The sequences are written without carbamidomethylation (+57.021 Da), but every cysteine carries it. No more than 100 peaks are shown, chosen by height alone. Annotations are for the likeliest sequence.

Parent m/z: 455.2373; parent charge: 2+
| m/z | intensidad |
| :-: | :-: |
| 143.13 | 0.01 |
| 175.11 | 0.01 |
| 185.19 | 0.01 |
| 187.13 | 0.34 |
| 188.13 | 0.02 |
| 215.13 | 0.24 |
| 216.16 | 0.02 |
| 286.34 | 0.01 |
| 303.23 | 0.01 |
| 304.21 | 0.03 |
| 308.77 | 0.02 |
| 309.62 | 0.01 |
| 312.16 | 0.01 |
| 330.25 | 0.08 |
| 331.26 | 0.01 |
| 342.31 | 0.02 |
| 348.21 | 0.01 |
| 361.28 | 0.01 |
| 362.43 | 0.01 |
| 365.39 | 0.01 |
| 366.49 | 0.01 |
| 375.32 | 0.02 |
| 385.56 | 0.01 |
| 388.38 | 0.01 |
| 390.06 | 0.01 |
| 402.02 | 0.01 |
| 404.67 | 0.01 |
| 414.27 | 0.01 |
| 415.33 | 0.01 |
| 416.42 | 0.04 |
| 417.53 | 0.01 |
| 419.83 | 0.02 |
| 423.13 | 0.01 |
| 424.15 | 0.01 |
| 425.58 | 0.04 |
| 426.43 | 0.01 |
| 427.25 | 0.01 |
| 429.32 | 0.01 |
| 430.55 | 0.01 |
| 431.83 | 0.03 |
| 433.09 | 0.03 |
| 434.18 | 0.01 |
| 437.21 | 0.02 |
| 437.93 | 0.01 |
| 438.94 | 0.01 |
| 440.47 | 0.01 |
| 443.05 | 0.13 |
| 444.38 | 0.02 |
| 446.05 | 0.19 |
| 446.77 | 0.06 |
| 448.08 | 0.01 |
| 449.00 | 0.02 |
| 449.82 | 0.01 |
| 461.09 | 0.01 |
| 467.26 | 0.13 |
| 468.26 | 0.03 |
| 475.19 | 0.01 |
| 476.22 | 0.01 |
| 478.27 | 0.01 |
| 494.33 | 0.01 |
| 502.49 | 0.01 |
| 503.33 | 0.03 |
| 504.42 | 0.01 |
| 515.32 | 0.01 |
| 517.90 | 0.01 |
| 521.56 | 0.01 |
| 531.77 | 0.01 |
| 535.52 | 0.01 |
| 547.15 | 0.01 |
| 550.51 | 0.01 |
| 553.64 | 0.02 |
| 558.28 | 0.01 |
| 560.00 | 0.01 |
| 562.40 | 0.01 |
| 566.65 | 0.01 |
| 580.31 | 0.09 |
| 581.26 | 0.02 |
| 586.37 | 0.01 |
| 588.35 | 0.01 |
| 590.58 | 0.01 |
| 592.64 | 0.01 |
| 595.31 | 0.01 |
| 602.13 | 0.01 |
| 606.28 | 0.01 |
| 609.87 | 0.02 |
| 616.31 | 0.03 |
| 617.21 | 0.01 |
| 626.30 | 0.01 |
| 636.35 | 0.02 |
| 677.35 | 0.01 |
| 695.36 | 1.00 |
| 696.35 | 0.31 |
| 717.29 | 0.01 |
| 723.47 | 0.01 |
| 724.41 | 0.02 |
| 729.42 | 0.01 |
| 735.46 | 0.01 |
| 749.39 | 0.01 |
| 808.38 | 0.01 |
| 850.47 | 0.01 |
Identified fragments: y(2) at 304.21 | y(3) at 467.26 | y(4) at 580.31 | y(5) at 695.36 | b(2) at 215.13 | b(3) at 330.25 | a(2) at 187.13 | precursor-H2O²⁺ at 446.05 | y(3) M+1 at 468.26 | y(4) M+1 at 581.26 | y(5) M+1 at 696.35
Rank 1: TLDLYER
Reliability: 99%
Molecular formula: C40H64N10O14
Calculated mass: 908.4603 Da
Precursor mass error: -0.3 ppm
Matched intensity: 67%
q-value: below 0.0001
Precursor neutral mass: 908.460 Da

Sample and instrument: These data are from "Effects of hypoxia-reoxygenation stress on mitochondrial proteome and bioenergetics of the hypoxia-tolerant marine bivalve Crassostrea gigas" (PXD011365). The sample is from Magallana gigas. Proteolysis was carried out with trypsin. The fragment scans are low resolution (about ±0.5 m/z).